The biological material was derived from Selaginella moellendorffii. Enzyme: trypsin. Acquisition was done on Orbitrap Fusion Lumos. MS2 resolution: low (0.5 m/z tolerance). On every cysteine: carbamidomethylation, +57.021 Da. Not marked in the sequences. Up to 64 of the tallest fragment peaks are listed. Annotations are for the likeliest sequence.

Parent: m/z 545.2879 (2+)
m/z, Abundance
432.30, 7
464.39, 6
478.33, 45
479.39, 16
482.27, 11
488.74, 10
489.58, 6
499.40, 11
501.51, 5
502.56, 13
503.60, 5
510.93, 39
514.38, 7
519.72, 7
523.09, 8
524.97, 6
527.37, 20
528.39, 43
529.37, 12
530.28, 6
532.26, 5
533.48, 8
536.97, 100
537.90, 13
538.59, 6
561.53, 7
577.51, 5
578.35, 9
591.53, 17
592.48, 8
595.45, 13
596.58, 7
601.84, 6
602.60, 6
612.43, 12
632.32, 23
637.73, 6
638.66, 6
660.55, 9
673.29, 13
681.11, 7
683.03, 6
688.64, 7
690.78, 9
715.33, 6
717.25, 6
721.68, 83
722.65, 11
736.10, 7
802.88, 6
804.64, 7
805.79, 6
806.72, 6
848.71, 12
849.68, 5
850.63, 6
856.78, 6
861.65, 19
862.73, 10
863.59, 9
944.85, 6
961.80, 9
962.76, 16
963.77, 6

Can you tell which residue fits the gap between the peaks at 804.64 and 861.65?
The gap amounts to 57.01; the matching residue is glycine (G) at residue mass 57.02.

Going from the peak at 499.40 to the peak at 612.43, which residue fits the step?
That is a gap of 113.03, so it matches leucine or isoleucine (L/I) (residue mass 113.08).

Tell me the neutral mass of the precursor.
It is 1088.561 Da, since (m/z − 1.00728) × 2 gives that value.

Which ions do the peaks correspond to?
y4 (478.33), y5 (591.53), y7 (804.64), y8 (861.65), b5 (499.40), b6 (612.43), b5-NH3 (482.27), b6-NH3 (595.45), y4 iso1 (479.39), y5 iso1 (592.48), y8 iso1 (862.73)

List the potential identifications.
NNGNVLPFSK (confidence 0.99)

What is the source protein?
Fibronectin type III-like domain-containing protein (SELMODRAFT_426207, D8SVP2), residues 411 to 420; the same sequence is also encoded elsewhere (other genes: 1).

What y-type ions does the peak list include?
y4, y5, y7 and y8.